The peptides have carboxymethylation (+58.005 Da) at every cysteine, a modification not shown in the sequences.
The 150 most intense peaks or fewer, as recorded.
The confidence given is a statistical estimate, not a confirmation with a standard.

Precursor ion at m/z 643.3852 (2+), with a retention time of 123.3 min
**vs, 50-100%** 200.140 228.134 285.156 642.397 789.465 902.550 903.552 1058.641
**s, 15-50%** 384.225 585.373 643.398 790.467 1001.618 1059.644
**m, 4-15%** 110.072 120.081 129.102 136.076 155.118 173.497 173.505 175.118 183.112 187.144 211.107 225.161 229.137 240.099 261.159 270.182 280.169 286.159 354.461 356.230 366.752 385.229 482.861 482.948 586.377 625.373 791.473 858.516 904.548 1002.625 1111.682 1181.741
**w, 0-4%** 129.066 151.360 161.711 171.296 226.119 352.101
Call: NLGVIFGPSLIR (confidence 99%)
Mods: none
Mass error: +0.3 ppm
Share of listed intensity explained: 78%
Bond coverage: 6 of 11
From protein: Rho GTPase-activating protein 29 (ARHGAP29, Q52LW3)
Residues: 841-852
Observed mass: 1284.756 Da
Stretches of unproven order: N1-L2, F6-G7, P8-I11
Interpreted peaks:
175.118  y1
585.373  y5
789.465  y7
902.550  y8
1001.618  y9
1058.641  y10
228.134  b2
285.156  b3
384.225  b4
625.373  y6-NH3
211.107  b2-NH3
200.140  a2
356.230  a4
261.159  int. IF
270.182  int. LGV
120.081  immonium F
229.137  b2 M+1
286.159  b3 M+1
385.229  b4 M+1
586.377  y5 M+1
790.467  y7 M+1
791.473  y7 M+2
903.552  y8 M+1
904.548  y8 M+2
1002.625  y9 M+1
1059.644  y10 M+1

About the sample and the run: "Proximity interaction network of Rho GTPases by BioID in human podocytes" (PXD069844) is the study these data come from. The sample was taken from Homo sapiens. Recorded for this sample: material: immortalized podocytes, streptavidin pulldown. Cleavage enzyme: trypsin. Analysis was carried out on Orbitrap Fusion.